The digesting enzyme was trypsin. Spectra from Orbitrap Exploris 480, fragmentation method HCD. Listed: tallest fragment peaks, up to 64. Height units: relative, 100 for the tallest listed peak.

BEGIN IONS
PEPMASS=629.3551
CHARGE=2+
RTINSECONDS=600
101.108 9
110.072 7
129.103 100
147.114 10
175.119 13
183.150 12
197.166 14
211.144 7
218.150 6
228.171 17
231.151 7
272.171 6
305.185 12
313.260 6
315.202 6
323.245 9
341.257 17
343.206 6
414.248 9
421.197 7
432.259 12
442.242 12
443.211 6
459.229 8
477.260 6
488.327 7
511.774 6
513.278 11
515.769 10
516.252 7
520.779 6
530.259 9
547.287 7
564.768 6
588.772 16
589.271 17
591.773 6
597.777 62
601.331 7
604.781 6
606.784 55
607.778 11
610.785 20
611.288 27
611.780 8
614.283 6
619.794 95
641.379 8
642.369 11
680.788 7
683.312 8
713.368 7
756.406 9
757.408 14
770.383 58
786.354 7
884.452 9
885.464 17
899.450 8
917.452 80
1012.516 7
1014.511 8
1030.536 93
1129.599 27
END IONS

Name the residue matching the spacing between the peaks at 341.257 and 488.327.
Gap of 147.070 observed, consistent with residue mass 147.068 for phenylalanine (F).

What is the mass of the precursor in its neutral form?
With 1.00728 as the proton mass, (m/z − 1.00728) × 2 = 1256.696 Da.

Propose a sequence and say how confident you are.
KVIFGAEAHSAK (near certain)

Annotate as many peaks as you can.
ion	m/z
a1+	101.108
imm H	110.072
y1-H2O+	129.103
y1+	147.114
b2-NH3+	211.144
y2+	218.150
b2+	228.171
y3+	305.185
a3+	313.260
b3-H2O+	323.245
b3+	341.257
y4+	442.242
y9++	459.229
b9++	477.260
b4+	488.327
b10-H2O++	511.774
y5+	513.278
y10++	515.769
b10++	520.779
b11-H2O++	547.287
y7+	713.368
y8+	770.383
y9-H2O+	899.450
y9+	917.452
y10-H2O+	1012.516
y10+	1030.536
y11+	1129.599

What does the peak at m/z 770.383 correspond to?
The signal at m/z 770.383 is annotated y8+: the last 8 residues (GAEAHSAK), charge 1+.

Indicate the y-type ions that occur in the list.
y1, y2, y3, y4, y5, y7, y8, y9, y10 and y11.

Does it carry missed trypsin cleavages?
The peptide has 1, after K1.

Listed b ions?
b2, b3, b4, b9 and b10.